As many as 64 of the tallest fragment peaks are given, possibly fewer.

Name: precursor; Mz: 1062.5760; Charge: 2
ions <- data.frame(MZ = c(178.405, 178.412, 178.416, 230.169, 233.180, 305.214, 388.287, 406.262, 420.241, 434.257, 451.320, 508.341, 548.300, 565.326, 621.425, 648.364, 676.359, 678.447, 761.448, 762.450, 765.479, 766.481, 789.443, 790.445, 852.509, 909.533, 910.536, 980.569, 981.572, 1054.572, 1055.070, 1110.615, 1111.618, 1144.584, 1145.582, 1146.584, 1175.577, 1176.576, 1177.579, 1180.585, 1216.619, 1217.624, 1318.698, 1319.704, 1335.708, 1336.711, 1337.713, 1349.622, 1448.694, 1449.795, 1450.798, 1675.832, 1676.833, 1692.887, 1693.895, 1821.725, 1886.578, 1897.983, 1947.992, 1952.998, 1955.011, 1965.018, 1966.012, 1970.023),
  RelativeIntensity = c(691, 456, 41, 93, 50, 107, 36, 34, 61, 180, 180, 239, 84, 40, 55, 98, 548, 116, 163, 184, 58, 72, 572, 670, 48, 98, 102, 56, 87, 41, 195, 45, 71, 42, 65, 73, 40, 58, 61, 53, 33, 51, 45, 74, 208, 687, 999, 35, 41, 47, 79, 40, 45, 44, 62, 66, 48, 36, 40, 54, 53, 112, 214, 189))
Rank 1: [+304.2071]-ENQIPEEAGSSGLGK[+304.2071], probability 99%
Mods: a TMTpro tag on the N-terminus and a TMTpro tag on K15
Theoretical neutral mass: 2123.1356 Da
Matched intensity: 32%
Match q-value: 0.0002
Protein: PCNA-associated factor (PCLAF, Q15004)
Location: 79-93
Interpreted peaks: 789.443 is b4; 676.359 is b3; 508.341 is y2; 1335.708 is y11; 451.320 is y1; 434.257 is b1; 761.448 is a4; 678.447 is y4; 305.214 is cleaved tag; 910.536 is y7 isotope; 648.364 is a3; 909.533 is y7; 548.300 is b2; 765.479 is y5; 980.569 is y8; 621.425 is y3; 852.509 is y6; 1144.584 is b7; 406.262 is a1

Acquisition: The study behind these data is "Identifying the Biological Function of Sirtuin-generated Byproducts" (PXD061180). Biological source: Homo sapiens. Conditions of this sample: strain: HCT116; material: cell lysate; extract: soluble fraction after 48-58 °C heat gradient; multiplexed treatments: water control, O-acetyl-ADP-ribose, ADP-ribose, nicotinamide, NAD, AMP (1 mM each). enzyme=trypsin. Acquisition: HCD on Orbitrap Fusion Lumos.